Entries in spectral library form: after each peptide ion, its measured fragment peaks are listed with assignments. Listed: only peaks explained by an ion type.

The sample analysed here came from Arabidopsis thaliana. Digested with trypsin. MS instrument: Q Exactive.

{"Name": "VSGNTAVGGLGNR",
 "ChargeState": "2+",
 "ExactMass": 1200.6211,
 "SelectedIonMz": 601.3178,
 "mz": [145.060,158.093,159.112,175.119,187.107,216.097,413.729,499.754,516.286,543.276,573.308,672.380,743.411,844.460,958.497,1015.518,1102.548],
 "relInt": [3.73,5.22,14.68,7.83,12.54,7.27,7.97,8.08,18.03,9.32,100.00,64.48,53.84,29.10,14.00,41.14,22.09],
 "assignment": ["int(SG)","y1-NH3","a2","y1","b2","int(NT)","y9-H2O(2+)","y11-NH3(2+)","y5","y12-NH3(2+)","y6","y7","y8","y9","y10","y11","y12"]}
P(correct): 0.99